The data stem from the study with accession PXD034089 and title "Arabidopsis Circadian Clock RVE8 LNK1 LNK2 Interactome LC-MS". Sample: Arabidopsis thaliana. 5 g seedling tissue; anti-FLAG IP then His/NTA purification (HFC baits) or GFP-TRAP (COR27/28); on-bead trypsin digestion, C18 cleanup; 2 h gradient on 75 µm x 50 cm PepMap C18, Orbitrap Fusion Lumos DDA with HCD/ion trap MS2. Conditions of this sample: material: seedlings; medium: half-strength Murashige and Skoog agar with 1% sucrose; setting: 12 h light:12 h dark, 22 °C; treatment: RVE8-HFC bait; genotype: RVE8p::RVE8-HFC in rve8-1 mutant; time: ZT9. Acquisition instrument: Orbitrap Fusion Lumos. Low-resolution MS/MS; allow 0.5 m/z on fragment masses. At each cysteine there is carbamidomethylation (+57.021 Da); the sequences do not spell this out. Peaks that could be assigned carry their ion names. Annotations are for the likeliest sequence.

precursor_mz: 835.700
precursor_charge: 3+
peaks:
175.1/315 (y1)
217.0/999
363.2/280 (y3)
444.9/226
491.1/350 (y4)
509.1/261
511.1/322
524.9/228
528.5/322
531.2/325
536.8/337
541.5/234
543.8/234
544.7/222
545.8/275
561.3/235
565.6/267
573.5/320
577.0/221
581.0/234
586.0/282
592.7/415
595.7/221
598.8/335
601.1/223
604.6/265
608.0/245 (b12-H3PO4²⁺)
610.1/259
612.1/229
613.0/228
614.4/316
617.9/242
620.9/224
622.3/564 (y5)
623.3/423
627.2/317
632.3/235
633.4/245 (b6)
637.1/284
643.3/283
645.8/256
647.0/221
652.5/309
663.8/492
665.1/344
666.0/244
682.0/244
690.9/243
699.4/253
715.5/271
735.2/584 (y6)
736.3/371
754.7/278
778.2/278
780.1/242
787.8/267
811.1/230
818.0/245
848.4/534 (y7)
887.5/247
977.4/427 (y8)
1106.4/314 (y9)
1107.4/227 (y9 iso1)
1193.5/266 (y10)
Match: SSQDKSDSVS[Phospho]PNSEELLMQTSR 0.55; SSQDKSDS[Phospho]VSPNSEELLMQTSR 0.15; S[Phospho]SQDKSDSVSPNSEELLMQTSR 0.10; SSQDKS[Phospho]DSVSPNSEELLMQTSR 0.10
Taxon: Arabidopsis thaliana
Measured neutral mass: 2504.078 Da